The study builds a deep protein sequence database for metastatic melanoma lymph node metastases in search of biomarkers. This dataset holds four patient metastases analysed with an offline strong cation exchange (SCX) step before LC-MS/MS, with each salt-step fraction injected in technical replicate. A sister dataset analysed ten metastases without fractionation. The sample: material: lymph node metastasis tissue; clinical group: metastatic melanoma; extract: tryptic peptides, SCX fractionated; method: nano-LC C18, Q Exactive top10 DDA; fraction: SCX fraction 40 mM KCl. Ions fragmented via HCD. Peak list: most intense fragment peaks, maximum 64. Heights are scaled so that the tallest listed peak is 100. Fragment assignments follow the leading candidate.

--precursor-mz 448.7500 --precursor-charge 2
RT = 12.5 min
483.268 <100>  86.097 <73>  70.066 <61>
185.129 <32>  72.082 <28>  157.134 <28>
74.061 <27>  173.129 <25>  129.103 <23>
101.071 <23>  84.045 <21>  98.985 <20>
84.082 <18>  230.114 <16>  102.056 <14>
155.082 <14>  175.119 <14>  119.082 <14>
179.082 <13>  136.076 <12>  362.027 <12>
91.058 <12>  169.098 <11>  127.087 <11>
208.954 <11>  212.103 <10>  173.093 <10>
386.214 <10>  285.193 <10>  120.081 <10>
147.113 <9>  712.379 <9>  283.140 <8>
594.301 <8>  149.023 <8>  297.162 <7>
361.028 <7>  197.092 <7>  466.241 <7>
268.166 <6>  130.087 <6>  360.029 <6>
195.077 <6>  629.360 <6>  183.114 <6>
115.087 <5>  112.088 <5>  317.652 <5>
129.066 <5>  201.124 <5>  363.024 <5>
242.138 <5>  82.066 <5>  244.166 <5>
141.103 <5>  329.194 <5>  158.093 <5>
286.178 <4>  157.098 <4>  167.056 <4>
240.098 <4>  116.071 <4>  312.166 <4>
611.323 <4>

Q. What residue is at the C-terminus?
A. Arginine (R).

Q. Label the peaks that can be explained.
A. 175.119 -> y1 +R, 329.194 -> y3 +PG, 386.214 -> y4 +G, 483.268 -> y5 +P, 242.138 -> y5++, 611.323 -> y6 +Q, 712.379 -> y7 +T, 185.129 -> b2 +LA, 286.178 -> b3 +T, 158.093 -> y1-NH3, 312.166 -> y3-NH3, 466.241 -> y5-NH3, 594.301 -> y6-NH3, 268.166 -> b3-H2O, 157.134 -> a2, 127.087 -> int PG-CO, 155.082 -> int PG, 173.093 -> int AT, 212.103 -> int GPG, 230.114 -> int TQ, 283.140 -> int QPG, 70.066 -> P immonium, 74.061 -> T immonium, 84.045 -> Q-NH3 immonium, 86.097 -> L/I immonium, 101.071 -> Q immonium, 112.088 -> R-NH3 immonium

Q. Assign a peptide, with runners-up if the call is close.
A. LATQPGPGR
P(correct): 0.99